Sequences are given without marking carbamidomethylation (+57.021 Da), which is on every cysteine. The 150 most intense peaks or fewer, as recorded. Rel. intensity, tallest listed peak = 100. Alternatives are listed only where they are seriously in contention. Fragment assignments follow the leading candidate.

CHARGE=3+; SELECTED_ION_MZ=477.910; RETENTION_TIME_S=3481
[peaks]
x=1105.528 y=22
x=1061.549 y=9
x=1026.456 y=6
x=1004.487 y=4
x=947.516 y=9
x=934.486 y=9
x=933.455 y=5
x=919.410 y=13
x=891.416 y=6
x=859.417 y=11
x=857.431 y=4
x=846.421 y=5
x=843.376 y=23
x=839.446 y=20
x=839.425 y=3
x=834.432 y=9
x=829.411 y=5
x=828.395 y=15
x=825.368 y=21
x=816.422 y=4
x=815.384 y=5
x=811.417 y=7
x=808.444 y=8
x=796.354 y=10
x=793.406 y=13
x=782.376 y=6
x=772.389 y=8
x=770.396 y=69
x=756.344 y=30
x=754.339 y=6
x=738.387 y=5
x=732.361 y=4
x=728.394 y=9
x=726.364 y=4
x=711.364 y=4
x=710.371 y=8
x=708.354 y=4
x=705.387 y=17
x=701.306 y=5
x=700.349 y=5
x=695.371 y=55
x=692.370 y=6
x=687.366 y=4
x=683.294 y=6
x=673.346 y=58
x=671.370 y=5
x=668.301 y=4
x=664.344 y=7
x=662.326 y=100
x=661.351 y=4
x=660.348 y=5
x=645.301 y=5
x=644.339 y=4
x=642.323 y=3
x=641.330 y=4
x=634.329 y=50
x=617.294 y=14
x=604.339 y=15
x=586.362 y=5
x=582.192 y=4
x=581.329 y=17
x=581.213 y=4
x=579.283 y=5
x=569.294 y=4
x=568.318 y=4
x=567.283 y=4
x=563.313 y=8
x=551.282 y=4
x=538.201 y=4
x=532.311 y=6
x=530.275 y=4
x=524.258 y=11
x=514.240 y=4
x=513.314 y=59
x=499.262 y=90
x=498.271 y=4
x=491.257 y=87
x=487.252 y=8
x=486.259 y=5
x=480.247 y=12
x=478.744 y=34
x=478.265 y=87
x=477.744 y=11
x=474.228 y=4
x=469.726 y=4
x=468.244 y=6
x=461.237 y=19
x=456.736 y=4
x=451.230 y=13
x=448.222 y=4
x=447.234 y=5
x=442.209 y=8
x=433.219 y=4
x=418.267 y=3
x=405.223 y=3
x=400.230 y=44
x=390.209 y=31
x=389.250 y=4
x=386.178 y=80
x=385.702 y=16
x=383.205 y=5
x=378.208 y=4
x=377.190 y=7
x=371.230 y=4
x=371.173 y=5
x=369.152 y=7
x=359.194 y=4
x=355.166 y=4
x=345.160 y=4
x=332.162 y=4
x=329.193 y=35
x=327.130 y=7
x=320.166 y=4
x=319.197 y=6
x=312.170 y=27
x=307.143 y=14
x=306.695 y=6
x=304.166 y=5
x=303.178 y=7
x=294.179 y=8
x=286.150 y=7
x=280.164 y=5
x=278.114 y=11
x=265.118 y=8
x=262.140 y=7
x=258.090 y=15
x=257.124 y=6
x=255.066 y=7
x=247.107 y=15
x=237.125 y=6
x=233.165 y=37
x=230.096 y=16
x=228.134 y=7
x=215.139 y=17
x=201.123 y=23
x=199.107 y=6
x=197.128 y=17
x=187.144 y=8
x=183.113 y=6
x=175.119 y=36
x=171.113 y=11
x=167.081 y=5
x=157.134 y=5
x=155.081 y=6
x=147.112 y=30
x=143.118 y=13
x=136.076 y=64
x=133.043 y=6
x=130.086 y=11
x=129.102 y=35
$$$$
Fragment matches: 175.12 is y1 +R, 329.19 is y3 +PG, 400.23 is y4 +A, 513.31 is y5 +L, 673.35 is y6 +C, 770.40 is y7 +P, 385.70 is y7^2, 933.46 is y8 +Y, 386.18 is b3 +RND, 499.26 is b4 +L, 662.33 is b5 +Y, 919.41 is b7 +PC, 312.17 is y3-17, 383.21 is y4-17, 377.19 is y7-17^2, 369.15 is b3-17, 645.30 is b5-17, 634.33 is a5, 891.42 is a7, 345.16 is int(CLA), 371.17 is int(PCL), 442.21 is int(PCLA), 133.04 is Imm-C(cam), 136.08 is Imm-Y
First choice: RNDLYPCLAPGR - 0.99
PTMs: only the fixed ones
Formula: C61H98N20O18S
Calculated monoisotopic mass: 1430.7089 Da
Backbone bonds with an ion: 8 of 11
Protein: Nitrilase and fragile histidine triad fusion protein NitFhit (g.22834, A0A1B6F7C5)
Residues: 306-317

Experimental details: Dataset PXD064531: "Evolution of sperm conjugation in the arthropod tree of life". Recorded for this sample: organism: Cuerna striata; material: spermatostyles (pooled from several males); extract: SDS-PAGE gel slice, in-gel tryptic digest; fraction: gel slice 3. Enzymatic digestion was performed using trypsin. Source instrument: Orbitrap Fusion Lumos.